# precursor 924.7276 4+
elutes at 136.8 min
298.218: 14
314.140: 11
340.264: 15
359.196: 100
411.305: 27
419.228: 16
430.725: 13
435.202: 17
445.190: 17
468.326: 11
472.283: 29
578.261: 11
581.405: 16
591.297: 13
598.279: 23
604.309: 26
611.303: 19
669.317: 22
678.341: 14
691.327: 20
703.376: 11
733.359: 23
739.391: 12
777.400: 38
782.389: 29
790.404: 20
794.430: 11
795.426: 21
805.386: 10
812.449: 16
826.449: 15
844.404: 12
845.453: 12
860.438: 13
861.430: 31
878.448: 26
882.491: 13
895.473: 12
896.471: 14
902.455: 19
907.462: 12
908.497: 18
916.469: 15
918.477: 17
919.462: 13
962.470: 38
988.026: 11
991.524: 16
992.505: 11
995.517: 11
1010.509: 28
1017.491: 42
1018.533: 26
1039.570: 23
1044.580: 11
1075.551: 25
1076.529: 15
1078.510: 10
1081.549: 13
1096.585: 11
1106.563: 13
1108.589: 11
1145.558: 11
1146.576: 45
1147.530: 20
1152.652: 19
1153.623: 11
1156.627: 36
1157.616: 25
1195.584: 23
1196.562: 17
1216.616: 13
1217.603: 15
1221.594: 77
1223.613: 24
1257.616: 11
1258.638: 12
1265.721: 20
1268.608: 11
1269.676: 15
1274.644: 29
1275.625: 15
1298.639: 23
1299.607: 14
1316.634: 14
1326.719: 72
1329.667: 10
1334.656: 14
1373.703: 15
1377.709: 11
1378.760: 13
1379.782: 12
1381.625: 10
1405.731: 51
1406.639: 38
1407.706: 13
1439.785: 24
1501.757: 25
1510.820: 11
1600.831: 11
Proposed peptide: RTEGFSVTLDDLAPDTTYLVQVQALTQEGQGAGSK
Reliability: very strong
Modifications: none | Molecular formula: C159H255N43O58 | Calculated monoisotopic mass: 3694.8326 Da | Error: +13.2 ppm | Matched intensity: 32% | Cleavages seen: 19 of 34 | Order taken from the database: R1-F5, S6-V7, P14-L19, G29-Q30, G31-K35
What each peak is:
314.14 → int PDT
419.23 → y5
430.73 → b8-18^2+
591.30 → b5
604.31 → y7
611.30 → b11^2+
678.34 → y14-18^2+
733.36 → y8
777.40 → b7
860.44 → b8-18
861.43 → y9
878.45 → b8
962.47 → y10
991.52 → b9
1075.55 → y11
1106.56 → b10
1146.58 → y12
1221.59 → b11
1257.62 → y13-17
1274.64 → y13
1275.63 → b23^2+
1316.63 → b12-18
1334.66 → b12
1373.70 → y14
1377.71 → a13
1405.73 → b13
1501.76 → y15
1600.83 → y16

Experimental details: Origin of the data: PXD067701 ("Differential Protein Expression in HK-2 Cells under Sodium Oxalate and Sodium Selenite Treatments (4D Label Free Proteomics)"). Species of origin: Homo sapiens. Experimental condition: strain: HK-2; material: cells; treatment: sodium oxalate. Digestion enzyme: trypsin. Spectra from Q Exactive, fragmentation method HCD.